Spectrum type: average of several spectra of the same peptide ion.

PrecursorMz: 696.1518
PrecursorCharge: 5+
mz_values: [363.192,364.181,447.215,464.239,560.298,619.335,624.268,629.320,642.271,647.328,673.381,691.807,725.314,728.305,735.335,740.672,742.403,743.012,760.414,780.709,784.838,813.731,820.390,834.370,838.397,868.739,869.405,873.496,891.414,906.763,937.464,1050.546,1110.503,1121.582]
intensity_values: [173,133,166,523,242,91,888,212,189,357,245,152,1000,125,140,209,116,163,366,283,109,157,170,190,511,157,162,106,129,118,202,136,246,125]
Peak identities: 363.192 = y3 +STR, 464.239 = y4 +T, 624.268 = y5 +C(+57.02), 725.314 = y6 +T, 838.397 = y7 +L, 937.464 = y8 +V, 1050.546 = y9 +L, 1121.582 = y10 +A, 1110.503 = y19++, 740.672 = y19+++, 868.739 = y23+++, 647.328 = b6, 760.414 = b7 +L, 873.496 = b8 +L, 447.215 = y4-NH3, 820.390 = y7-H2O, 629.320 = b6-H2O, 742.403 = b7-H2O, 619.335 = a6, 364.181 = int. SYL, 560.298 = int. PVSYL, 673.381 = int. PVSYLL
Assignment: ISPVSYLLVDGIPHEDHMNHTALVLTC(+57.02)TSTR - fairly confident
Modified residues: carbamidomethylation on C27 | Molecular formula: C151H242N42O48S2 | Calculated mass: 3475.7228 Da | Cleavages seen: 12 of 30

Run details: The sample is from Zea mays. Acquired with CID fragmentation.